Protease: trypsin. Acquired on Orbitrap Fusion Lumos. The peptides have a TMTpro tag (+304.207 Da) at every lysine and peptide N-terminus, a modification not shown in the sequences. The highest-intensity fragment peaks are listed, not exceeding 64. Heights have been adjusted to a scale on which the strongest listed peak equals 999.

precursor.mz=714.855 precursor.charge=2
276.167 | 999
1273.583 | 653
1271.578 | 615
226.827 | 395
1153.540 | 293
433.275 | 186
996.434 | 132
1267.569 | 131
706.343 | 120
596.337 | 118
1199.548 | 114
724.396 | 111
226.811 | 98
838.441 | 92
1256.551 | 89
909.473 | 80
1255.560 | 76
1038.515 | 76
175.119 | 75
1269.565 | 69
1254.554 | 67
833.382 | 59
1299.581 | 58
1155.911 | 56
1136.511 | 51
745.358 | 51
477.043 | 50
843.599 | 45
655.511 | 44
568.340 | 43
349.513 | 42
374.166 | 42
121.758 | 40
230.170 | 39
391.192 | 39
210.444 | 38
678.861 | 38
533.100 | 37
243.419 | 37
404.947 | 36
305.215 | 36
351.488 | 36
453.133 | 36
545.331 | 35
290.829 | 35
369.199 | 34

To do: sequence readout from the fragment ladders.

Neutral precursor mass: 1427.695 Da, from m/z 714.855 at charge 2+.

Beginning at water plus a proton (19.018), read the y ions from the C-terminus:
y1 175.119: +156.101 = R
y2 276.167: +101.048 = T
y3 391.192: +115.025 = D
y? 833.382: +442.190 = a gap, not read here
y? 996.434: +163.052 = Y
Remainder from the last y ion to MH+: 432.27 = Q with the terminal +304.21

Stepping through the b ions from the N-terminus, beginning from a proton (1.007):
b1 433.275: +432.268 = Q with the terminal +304.21
b2 596.337: +163.062 = Y
b3 724.396: +128.059 = Q
b4 838.441: +114.045 = N
b5 909.473: +71.032 = A
b6 1038.515: +129.042 = E
b7 1153.540: +115.025 = D
Between the last b ion and the whole peptide (MH+ - H2O): 257.15 = a gap that may be R + T (this step gives no order)

QYQNAEDTR is the matched peptide, and its calculated mass is 1427.697 Da.

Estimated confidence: 99%
Fragment ions:
175.119 y1
276.167 y2
305.215 whole tag
374.166 y3-NH3
391.192 y3
433.275 b1
568.340 a2
596.337 b2
706.343 p-NH3²⁺
724.396 b3
833.382 y7
838.441 b4
909.473 b5
996.434 y8
1038.515 b6
1136.511 b7-NH3
1153.540 b7